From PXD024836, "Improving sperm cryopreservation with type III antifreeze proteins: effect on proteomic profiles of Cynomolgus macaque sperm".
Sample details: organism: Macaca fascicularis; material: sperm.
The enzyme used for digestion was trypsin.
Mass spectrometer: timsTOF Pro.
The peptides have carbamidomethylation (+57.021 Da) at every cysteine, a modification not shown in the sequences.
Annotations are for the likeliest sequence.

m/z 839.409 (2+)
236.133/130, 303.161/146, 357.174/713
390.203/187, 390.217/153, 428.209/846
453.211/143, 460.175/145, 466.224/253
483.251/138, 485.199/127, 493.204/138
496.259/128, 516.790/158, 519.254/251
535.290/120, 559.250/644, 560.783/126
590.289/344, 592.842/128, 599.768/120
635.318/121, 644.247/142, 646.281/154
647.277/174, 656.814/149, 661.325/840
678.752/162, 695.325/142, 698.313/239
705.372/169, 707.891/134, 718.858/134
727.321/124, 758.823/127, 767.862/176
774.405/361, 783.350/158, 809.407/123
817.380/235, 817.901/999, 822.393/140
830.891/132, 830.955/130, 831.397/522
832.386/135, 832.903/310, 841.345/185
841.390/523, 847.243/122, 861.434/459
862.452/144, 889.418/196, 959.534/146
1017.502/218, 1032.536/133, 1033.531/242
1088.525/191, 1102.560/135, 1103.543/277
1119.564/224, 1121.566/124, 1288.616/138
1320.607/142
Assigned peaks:
* 390.217 = y3
* 519.254 = y4
* 590.289 = y5
* 661.325 = y6
* 774.405 = y7
* 861.434 = y8
* 1032.536 = y9
* 1119.564 = y10
* 357.174 = b4
* 428.209 = b5
* 559.250 = b6
* 646.281 = b7
* 817.380 = b8
* 1017.502 = b10
* 1088.525 = b11
* 1288.616 = b13
* 1102.560 = y10-NH3
* 830.891 = precursor-NH3^2
Best candidate: AGVEAMSK[+43.0058]SLAAEWGK (probable)
Calculated monoisotopic mass: 1676.8192 Da
Bonds covered: 10 of 15